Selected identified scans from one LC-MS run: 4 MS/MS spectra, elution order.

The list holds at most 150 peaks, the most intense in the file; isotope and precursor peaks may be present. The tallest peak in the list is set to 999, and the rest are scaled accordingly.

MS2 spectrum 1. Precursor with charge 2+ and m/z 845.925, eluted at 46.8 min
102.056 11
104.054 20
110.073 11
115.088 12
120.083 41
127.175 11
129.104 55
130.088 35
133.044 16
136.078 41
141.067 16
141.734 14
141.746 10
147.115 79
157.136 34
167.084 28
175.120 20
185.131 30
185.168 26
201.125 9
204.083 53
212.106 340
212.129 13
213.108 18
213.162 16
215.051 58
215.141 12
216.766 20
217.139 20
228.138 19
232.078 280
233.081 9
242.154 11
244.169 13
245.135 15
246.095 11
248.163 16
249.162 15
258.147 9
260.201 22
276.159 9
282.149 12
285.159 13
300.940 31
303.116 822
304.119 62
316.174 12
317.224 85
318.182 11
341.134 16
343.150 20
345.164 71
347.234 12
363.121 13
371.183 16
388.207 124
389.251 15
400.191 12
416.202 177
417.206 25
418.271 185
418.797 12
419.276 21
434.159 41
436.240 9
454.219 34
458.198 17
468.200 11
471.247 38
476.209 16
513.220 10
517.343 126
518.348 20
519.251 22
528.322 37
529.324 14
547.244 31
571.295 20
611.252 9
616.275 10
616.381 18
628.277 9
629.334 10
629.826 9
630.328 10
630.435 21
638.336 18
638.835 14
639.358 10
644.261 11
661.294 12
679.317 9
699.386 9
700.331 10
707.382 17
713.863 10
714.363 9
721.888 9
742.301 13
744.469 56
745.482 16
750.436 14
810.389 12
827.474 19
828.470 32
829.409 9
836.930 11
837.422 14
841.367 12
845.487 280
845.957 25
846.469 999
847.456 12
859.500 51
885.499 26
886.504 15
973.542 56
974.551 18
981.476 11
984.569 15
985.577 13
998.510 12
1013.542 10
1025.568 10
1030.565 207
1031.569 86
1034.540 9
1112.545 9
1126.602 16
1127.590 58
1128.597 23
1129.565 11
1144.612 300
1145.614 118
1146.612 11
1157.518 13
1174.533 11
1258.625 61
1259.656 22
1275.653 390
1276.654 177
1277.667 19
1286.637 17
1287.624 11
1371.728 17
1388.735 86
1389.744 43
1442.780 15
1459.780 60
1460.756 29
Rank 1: AC[Carbamidomethyl]AIMNGNDNIVTGIK
Estimated probability: 0.99
Modified residues: carbamidomethylation on C2; Molecular formula: C69H119N21O24S2; Monoisotopic mass: 1689.8178 Da; Specificity: one end was not made by the enzyme; Order taken from the database: A1-C2, N10-I11
Fragment ions:
147.12  y1 +K
260.20  y2 +I
317.22  y3 +G
418.27  y4 +T
517.34  y5 +V
744.47  y7 +NI
859.50  y8 +D
973.54  y9 +N
1030.57  y10 +G
1144.61  y11 +N
1275.65  y12 +M
638.34  y12^2
1388.74  y13 +I
1459.78  y14 +A
232.08  b2 +AC[Carbamidomethyl]
303.12  b3 +A
416.20  b4 +I
547.24  b5 +M
661.29  b6 +N
129.10  y1-18
130.09  y1-17
1013.54  y10-17
1126.60  y11-18
1127.59  y11-17
1258.63  y12-17
644.26  b6-17
204.08  a2
388.21  a4
519.25  a5
836.93  precursor-18^2
837.42  precursor-17^2
157.14  int. AI-28
185.13  int. AI
185.17  int. IV-28
201.13  int. VT
213.16  int. IV
217.14  int. IM-28
228.14  int. NI
245.14  int. IM
246.10  int. MN
258.15  int. VTG
316.17  int. AIM
345.16  int. C[Carbamidomethyl]AI
476.21  int. C[Carbamidomethyl]AIM
104.05  imm. M
133.04  imm. C(cam)
233.08  b2 13C
304.12  b3 13C
417.21  b4 13C
419.28  y4 13C
518.35  y5 13C
638.84  y12^2 13C
974.55  y9 13C
1031.57  y10 13C
1128.60  y11-17 13C
1145.61  y11 13C
1146.61  y11 13C2
1276.65  y12 13C
1277.67  y12 13C2
1389.74  y13 13C

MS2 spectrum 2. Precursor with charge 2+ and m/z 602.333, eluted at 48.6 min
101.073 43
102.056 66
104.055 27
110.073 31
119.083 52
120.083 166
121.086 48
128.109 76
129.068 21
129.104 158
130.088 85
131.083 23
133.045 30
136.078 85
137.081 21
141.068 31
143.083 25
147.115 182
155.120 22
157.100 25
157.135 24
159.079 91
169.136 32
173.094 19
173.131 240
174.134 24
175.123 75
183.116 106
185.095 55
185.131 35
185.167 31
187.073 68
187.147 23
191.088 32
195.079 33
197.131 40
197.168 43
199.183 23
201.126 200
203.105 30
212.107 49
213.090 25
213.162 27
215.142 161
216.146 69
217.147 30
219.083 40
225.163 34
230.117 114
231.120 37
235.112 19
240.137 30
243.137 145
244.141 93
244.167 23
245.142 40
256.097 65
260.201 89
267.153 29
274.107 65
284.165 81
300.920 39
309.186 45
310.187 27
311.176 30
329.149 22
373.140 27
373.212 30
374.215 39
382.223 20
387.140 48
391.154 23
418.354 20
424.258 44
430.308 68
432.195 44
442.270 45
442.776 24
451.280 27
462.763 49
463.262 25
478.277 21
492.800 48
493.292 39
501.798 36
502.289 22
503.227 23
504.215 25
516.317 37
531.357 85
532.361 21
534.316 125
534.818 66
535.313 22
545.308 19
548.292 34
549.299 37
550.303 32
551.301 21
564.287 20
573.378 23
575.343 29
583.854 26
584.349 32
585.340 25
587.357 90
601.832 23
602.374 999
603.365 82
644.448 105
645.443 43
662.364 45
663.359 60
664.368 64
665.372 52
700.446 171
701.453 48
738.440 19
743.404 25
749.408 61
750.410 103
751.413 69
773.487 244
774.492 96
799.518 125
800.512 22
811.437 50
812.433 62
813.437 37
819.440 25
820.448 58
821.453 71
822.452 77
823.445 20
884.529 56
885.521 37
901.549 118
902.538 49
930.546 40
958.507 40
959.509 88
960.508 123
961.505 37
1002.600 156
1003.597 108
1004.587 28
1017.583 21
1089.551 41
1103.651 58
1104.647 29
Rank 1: N[Deamidated]ASMVLAAQAVK
Estimated probability: 0.99
Modified residues: deamidation on N1; Molecular formula: C51H90N14O17S; Monoisotopic mass: 1202.6329 Da; Order taken from the database: N1-A2, A8-V11
Fragment ions:
147.12  y1 +K
516.32  y5
587.36  y6 +A
700.45  y7 +L
799.52  y8 +V
930.55  y9 +M
1017.58  y10 +S
187.07  b2 +N[Deamidated]A
274.11  b3 +S
504.22  b5 +MV
129.10  y1-18
130.09  y1-17
256.10  b3-18
387.14  b4-18
159.08  a2
101.07  imm. Q
104.06  imm. M
701.45  y7 13C

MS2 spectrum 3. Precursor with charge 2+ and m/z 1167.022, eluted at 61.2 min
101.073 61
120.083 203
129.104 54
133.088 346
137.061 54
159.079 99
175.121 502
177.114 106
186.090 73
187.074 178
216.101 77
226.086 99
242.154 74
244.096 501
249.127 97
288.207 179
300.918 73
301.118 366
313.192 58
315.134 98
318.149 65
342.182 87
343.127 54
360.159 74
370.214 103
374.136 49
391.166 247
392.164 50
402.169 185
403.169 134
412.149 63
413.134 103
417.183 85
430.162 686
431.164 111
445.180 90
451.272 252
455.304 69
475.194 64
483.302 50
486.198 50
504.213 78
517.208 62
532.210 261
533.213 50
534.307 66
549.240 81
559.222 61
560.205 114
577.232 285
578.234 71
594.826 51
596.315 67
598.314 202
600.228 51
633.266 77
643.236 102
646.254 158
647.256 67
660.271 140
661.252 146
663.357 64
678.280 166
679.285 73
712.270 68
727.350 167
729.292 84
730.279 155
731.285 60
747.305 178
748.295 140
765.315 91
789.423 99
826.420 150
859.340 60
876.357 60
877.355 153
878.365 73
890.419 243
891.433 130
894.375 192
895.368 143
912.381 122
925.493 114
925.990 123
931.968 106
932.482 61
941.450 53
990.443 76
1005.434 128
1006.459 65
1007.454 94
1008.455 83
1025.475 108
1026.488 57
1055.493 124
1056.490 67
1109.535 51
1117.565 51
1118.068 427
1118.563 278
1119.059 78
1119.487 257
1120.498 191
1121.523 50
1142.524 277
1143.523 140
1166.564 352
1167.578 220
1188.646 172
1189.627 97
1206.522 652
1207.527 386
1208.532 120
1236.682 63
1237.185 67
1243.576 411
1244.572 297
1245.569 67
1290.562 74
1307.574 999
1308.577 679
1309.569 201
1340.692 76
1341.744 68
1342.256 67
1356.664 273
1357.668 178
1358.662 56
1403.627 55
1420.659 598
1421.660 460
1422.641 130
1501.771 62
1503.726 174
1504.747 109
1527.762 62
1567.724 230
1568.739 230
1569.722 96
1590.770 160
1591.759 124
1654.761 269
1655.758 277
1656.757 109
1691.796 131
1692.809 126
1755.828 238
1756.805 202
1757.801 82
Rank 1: DANEFTSFLTSNDYEM[Oxidation]YIR isolated at M+1
Estimated probability: 0.99
Modified residues: oxidation on M16; Molecular formula: C102H146N24O37S; Monoisotopic mass: 2331.0001 Da; Order taken from the database: D1-A2, N12-D13
Fragment ions:
175.12  y1 +R
288.21  y2 +I
451.27  y3 +Y
598.31  y4 +M[Oxidation]
727.35  y5 +E
890.42  y6 +Y
1119.49  y8 +ND
1206.52  y9 +S
1307.57  y10 +T
1420.66  y11 +L
1567.72  y12 +F
1654.76  y13 +S
187.07  b2 +DA
301.12  b3 +N
430.16  b4 +E
577.23  b5 +F
678.28  b6 +T
765.32  b7 +S
912.38  b8 +F
1025.48  b9 +L
534.31  y4-64
663.36  y5-64
826.42  y6-64
941.45  y7-64
1055.49  y8-64
1142.52  y9-64
1243.58  y10-64
1356.66  y11-64
1403.63  y11-17
1503.73  y12-64
1590.77  y13-64
412.15  b4-18
413.13  b4-17
559.22  b5-18
560.21  b5-17
660.27  b6-18
661.25  b6-17
747.31  b7-18
748.30  b7-17
894.38  b8-18
1007.45  b9-18
159.08  a2
402.17  a4
549.24  a5
186.09  int. AN
216.10  int. NE-28
226.09  int. NE-18
244.10  int. NE
249.13  int. FT
315.13  int. ANE
391.17  int. NEF
120.08  imm. F
431.16  b4 13C
578.23  b5 13C
679.29  b6 13C
1008.46  b9-18 13C
1026.49  b9 13C
1056.49  y8-64 13C
1120.50  y8 13C
1143.52  y9-64 13C
1207.53  y9 13C
1208.53  y9 13C2
1244.57  y10-64 13C
1245.57  y10-64 13C2
1308.58  y10 13C
1309.57  y10 13C2
1357.67  y11-64 13C
1358.66  y11-64 13C2
1421.66  y11 13C
1568.74  y12 13C
1591.76  y13-64 13C
1655.76  y13 13C
1656.76  y13 13C2

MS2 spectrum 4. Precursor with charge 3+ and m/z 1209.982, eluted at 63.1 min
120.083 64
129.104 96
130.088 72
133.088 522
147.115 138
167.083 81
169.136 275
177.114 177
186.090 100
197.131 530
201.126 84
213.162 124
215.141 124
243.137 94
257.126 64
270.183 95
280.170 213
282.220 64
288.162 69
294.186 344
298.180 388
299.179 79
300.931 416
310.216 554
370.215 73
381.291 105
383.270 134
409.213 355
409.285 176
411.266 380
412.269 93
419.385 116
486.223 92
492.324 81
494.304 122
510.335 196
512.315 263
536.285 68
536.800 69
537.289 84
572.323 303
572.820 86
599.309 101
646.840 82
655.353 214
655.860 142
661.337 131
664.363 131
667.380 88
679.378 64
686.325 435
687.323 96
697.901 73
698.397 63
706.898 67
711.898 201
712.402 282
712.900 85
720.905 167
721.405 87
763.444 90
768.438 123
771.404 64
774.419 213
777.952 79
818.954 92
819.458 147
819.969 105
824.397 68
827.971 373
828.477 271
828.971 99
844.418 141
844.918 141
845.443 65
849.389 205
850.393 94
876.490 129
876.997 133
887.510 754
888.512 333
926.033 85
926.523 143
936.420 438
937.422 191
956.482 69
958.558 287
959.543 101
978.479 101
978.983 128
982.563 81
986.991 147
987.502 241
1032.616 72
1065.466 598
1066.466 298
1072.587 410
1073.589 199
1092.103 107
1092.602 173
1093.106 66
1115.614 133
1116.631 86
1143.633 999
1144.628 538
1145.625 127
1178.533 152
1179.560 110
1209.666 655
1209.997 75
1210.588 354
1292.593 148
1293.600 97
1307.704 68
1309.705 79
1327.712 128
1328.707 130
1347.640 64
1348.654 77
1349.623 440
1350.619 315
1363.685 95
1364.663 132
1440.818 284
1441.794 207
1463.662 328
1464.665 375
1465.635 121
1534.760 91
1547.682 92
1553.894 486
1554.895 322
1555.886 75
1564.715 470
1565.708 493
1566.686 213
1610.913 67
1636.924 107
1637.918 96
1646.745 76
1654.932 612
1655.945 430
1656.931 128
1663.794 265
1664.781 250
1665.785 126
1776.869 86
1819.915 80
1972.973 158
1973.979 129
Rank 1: IDREFLIANAPSIITPVIVTNGNIESYNYDFK isolated at M+1
Estimated probability: 0.99
Modified residues: none; Molecular formula: C166H256N40O51; Monoisotopic mass: 3625.8668 Da; Order taken from the database: I1-F5, P11-S12, N28-Y29
Fragment ions:
147.12  y1 +K
294.19  y2 +F
409.21  y3 +D
686.33  y5 +NY
849.39  y6 +Y
936.42  y7 +S
1065.47  y8 +E
1178.53  y9 +I
1292.59  y10 +N
1349.62  y11 +G
1463.66  y12 +N
1564.72  y13 +T
1663.79  y14 +V
1776.87  y15 +I
1972.97  y17 +PV
986.99  y17^2
661.34  b5
774.42  b6 +L
887.51  b7 +I
958.56  b8 +A
1072.59  b9 +N
536.80  b9^2
1143.63  b10 +A
572.32  b10^2
1327.71  b12 +PS
664.36  b12^2
1440.82  b13 +I
720.91  b13^2
1553.89  b14 +I
1654.93  b15 +T
827.97  b15^2
876.49  b16^2 +P
926.03  b17^2 +V
982.56  b18^2 +I
129.10  y1-18
130.09  y1-17
1547.68  y13-17
1646.75  y14-17
978.48  y17-17^2
1309.71  b12-18
655.35  b12-18^2
711.90  b13-18^2
712.40  b13-17^2
768.44  b14-18^2
1636.92  b15-18
818.95  b15-18^2
819.46  b15-17^2
201.13  a2
169.14  int. PV-28
186.09  int. AN
197.13  int. PV
213.16  int. VI
215.14  int. IT
243.14  int. IE
257.13  int. ANA
280.17  int. PSI-18
298.18  int. PSI
310.22  int. PVI
370.22  int. IANA
409.29  int. PVIV
411.27  int. PSII
510.34  int. PVIVT
512.32  int. PSIIT
120.08  imm. F
412.27  int. PSII 13C
572.82  b10^2 13C
655.86  b12-18^2 13C
687.32  y5 13C
712.90  b13-17^2 13C
721.41  b13^2 13C
828.48  b15^2 13C
850.39  y6 13C
877.00  b16^2 13C
888.51  b7 13C
937.42  y7 13C
978.98  y17-17^2 13C
1066.47  y8 13C
1073.59  b9 13C
1144.63  b10 13C
1145.63  b10 13C2
1293.60  y10 13C
1328.71  b12 13C
1350.62  y11 13C
1464.67  y12 13C
1554.90  b14 13C
1555.89  b14 13C2
1565.71  y13 13C
1637.92  b15-18 13C
1655.95  b15 13C
1973.98  y17 13C

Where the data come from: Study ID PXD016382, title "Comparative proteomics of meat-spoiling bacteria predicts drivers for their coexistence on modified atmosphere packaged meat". Conditions of this sample: material: bacterial cells; medium: meat simulation medium; time: exponential growth phase. The peptides come from proteins digested with trypsin. Spectra from Q Exactive HF-X, fragmentation method HCD.